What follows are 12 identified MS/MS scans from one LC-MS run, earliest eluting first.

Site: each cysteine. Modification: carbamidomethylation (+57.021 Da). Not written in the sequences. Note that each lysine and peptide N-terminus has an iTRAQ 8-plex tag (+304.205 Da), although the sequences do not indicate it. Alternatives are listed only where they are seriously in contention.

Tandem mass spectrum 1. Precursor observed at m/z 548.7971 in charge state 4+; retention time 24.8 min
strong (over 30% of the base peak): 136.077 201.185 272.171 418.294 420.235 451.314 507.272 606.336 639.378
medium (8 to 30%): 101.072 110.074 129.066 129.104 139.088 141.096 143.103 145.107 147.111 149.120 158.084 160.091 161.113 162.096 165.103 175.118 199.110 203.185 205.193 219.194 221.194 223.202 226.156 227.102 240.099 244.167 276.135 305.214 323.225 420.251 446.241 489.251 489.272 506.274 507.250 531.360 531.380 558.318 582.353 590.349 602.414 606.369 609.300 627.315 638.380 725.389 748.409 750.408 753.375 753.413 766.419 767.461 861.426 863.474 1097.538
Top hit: IIAEGANGPTTPEADK (probable)
Annotated peaks: 451.314 y1; 418.294 b1; 305.214 intact tag; 863.474 y5; 531.380 b2; 602.414 b3; 748.409 y4-H2O; 766.419 y4

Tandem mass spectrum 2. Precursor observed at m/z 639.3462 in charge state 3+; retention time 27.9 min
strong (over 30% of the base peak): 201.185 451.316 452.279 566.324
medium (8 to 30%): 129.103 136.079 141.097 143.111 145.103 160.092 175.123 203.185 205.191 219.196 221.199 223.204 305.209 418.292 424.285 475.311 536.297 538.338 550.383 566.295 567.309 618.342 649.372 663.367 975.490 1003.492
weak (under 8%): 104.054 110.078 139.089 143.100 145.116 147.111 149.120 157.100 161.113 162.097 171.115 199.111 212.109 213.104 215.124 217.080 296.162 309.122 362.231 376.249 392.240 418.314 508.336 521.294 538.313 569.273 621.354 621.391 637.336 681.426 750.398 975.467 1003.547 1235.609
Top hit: FNPPTGTDTMVK (secure)
Annotated peaks: 566.324 b2; 451.316 y1; 452.279 b1; 550.383 y2; 305.209 intact tag; 424.285 a1; 663.367 b3; 618.342 y9-H2O²⁺; 104.054 imm M; 1235.609 b9; 296.162 int PPT; 681.426 y3

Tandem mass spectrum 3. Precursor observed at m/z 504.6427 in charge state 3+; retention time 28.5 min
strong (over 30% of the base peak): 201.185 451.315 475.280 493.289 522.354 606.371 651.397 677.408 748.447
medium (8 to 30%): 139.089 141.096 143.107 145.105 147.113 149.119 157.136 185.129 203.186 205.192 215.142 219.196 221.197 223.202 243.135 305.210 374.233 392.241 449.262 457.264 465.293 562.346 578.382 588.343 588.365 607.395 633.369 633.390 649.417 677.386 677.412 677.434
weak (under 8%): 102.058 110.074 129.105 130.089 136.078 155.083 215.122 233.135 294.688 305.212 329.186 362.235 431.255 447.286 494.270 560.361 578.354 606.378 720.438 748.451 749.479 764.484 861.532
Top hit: STIAALEAK (secure)
Annotated peaks: 493.289 b2; 522.354 y2; 451.315 y1; 475.280 b2-H2O; 651.397 y3; 578.382 a3; 392.241 b1; 374.233 y4-NH3²⁺; 588.365 b3-H2O; 677.412 b4; 633.390 y3-H2O; 649.417 a4; 465.293 a2; 606.378 b3; 861.532 b6; 764.484 y4; 305.212 intact tag; 748.451 b5

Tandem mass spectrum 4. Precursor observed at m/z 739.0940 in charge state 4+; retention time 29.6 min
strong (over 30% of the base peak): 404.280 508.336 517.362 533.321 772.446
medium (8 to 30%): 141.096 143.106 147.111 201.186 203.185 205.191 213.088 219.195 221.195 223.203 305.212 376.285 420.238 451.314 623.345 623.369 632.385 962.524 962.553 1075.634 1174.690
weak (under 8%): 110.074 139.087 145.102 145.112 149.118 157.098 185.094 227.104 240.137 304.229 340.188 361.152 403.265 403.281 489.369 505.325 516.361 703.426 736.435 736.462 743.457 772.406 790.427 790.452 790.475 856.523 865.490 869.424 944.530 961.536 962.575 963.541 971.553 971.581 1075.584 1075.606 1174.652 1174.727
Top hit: DLVASVPDMQGDGEDNHMDGDK (probable)
Annotated peaks: 533.321 b2; 772.446 b5-H2O; 420.238 b1; 632.385 b3; 623.369 y3; 305.212 intact tag; 451.314 y1; 703.426 b4; 505.325 a2; 110.074 imm H; 790.452 b5; 869.424 y5

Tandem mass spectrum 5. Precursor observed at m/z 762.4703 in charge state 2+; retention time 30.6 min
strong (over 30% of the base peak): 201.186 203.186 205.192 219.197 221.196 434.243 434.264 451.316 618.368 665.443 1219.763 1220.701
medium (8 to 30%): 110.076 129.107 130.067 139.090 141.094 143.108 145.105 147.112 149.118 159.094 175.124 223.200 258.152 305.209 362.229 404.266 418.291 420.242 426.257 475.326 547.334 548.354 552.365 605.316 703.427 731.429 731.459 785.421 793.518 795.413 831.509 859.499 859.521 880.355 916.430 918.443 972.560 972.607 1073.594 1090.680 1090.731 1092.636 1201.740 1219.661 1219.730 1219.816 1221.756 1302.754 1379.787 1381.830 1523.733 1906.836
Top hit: ELALQITK (probable)
Annotated peaks: 618.368 b3; 451.316 y1; 665.443 y3; 552.365 y2; 547.334 b2; 859.521 b5; 793.518 y4; 972.607 b6; 731.459 b4; 1090.731 y7

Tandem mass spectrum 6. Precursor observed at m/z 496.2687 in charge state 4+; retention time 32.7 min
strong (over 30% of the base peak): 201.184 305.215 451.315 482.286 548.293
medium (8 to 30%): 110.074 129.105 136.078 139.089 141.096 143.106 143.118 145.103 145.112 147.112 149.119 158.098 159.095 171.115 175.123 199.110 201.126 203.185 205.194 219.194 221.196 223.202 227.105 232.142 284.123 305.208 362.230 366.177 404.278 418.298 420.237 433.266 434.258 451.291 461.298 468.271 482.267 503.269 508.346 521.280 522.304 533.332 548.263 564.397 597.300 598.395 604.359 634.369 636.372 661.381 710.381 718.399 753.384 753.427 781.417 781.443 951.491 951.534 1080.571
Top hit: QDLGSPEGIALDHLGR (secure)
Annotated peaks: 548.293 b2; 482.286 y4; 433.266 b1; 781.443 y7; 951.534 y9; 284.123 int PEG; 305.208 intact tag; 710.381 y6; 597.300 y5; 718.399 b4; 366.177 int LDH; 232.142 y2; 1080.571 y10; 661.381 b3

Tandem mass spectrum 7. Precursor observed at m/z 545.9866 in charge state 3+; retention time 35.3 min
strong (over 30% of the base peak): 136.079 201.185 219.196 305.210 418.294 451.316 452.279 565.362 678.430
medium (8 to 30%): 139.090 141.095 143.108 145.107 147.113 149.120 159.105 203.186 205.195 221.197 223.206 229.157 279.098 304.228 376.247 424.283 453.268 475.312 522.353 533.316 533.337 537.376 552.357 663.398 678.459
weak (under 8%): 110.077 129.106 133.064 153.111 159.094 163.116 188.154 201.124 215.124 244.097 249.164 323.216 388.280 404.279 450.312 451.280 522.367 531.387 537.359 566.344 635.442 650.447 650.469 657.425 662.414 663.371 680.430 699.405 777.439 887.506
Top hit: FLLYDQTK (secure)
Annotated peaks: 452.279 b1; 565.362 b2; 136.079 imm Y; 451.316 y1; 305.210 intact tag; 552.357 y2; 424.283 a1; 678.459 b3; 537.376 a2; 663.398 y3-NH3; 279.098 int YD; 650.447 a3; 662.414 y3-H2O; 680.430 y3; 777.439 y4-H2O

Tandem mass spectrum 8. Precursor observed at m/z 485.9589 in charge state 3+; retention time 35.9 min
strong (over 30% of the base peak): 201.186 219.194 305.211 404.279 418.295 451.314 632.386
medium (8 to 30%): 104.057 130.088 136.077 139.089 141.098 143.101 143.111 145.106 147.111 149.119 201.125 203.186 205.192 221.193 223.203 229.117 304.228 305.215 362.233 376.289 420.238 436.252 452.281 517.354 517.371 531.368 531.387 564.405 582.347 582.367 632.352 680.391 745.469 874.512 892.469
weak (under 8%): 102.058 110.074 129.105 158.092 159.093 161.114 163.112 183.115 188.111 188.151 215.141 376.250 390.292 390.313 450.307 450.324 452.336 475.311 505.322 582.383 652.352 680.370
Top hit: VLDLEMK (probable)
Annotated peaks: 632.386 b3; 451.314 y1; 404.279 b1; 305.211 intact tag; 745.469 b4; 582.347 y2; 874.512 b5; 376.289 a1; 517.371 b2

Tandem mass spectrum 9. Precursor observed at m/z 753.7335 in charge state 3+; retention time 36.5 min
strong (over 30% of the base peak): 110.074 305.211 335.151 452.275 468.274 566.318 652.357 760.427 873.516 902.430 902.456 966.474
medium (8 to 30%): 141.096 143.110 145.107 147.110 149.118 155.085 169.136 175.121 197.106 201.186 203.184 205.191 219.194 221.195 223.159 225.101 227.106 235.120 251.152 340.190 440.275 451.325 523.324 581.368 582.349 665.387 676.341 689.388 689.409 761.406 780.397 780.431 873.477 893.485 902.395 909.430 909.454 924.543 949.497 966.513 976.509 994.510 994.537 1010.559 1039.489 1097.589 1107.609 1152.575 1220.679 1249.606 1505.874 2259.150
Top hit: FNVNNTILHPEIVECR (probable)
Annotated peaks: 902.430 y7; 452.275 b1; 566.318 b2; 305.211 intact tag; 335.151 y2; 175.121 y1; 676.341 y5; 1039.489 y8; 665.387 b3; 1220.679 b8; 994.537 b6; 761.406 b4-H2O; 1152.575 y9; 893.485 b5; 976.509 b6-H2O; 1107.609 b7
Likely also present: FAEAGEGPVSHLATTALQR (3+), giving 652.357 b3; 689.388 y6; 760.427 y7; 909.454 b6; 966.474 b7

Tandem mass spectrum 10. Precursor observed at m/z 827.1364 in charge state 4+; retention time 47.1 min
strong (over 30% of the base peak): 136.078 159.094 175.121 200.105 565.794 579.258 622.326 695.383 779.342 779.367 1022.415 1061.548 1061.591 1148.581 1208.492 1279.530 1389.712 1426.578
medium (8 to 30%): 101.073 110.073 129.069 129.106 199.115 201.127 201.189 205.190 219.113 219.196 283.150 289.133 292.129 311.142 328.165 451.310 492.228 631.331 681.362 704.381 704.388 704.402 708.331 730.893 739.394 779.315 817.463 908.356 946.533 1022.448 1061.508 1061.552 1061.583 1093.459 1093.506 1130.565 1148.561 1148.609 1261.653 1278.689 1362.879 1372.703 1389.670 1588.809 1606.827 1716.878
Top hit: RQDLEDSLQAQQYFADANEAESWMR (secure)
Annotated peaks: 1148.581 b7; 1389.712 b9; 136.078 imm Y; 175.121 y1; 159.094 imm W; 565.794 b7-H2O²⁺; 779.342 y6; 579.258 y4; 622.326 b8-H2O²⁺; 1426.578 y12; 1208.492 y10; 1279.530 y11; 730.893 b10²⁺; 1093.459 y9; 631.331 b8²⁺; 1588.809 b11; 1022.448 y8; 704.402 b3; 1716.878 b12; 292.129 int QY; 1061.552 b6; 1130.565 b7-H2O; 946.533 b5; 492.228 y3; 289.133 y2-NH3; 1261.653 b8; 1372.703 b9-NH3; 817.463 b4; 219.113 int FA

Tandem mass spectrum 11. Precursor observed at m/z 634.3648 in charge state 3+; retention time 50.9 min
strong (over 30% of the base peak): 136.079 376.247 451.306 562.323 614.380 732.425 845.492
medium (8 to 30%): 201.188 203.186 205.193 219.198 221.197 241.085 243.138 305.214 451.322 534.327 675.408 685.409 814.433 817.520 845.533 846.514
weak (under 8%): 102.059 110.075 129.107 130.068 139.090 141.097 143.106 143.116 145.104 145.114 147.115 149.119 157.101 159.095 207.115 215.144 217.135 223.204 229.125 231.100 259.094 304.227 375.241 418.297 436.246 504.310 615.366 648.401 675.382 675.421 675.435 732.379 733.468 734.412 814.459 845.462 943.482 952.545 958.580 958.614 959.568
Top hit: AWLGLLEEAYK (secure)
Annotated peaks: 732.425 b4; 376.247 b1; 614.380 y2; 562.323 b2; 451.322 y1; 845.533 b5; 675.408 b3; 685.409 y3; 534.327 a2; 305.214 intact tag; 817.520 a5; 159.095 imm W; 814.459 y4; 958.614 b6

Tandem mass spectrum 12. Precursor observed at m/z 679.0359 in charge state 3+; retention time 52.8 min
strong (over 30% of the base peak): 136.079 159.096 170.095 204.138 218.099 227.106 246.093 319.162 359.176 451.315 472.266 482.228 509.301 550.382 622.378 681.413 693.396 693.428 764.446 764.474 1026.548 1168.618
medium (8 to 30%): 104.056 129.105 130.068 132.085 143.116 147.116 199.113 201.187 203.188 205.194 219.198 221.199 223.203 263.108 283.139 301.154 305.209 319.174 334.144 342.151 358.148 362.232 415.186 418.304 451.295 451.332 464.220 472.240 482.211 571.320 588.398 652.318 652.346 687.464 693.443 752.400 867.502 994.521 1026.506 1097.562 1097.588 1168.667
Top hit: GFLAAFDAAWMVK (probable)
Annotated peaks: 550.382 y2; 693.428 b4; 451.315 y1; 622.378 b3; 764.446 b5; 509.301 b2; 1026.548 b7; 1168.618 b9; 681.413 y3; 362.232 b1; 305.209 intact tag; 1097.588 b8; 867.502 y4

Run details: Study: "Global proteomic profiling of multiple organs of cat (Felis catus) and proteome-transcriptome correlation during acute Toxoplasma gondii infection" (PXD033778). Sample source (organism): Felis catus. Cats were orally infected with Toxoplasma gondii PRU cysts or given PBS, and six organs were harvested on day 7 post-infection. iTRAQ 8-plex proteomics compared infected and control cats in each organ. Proteins were cut into peptides with trypsin. Recorded on TripleTOF 5600.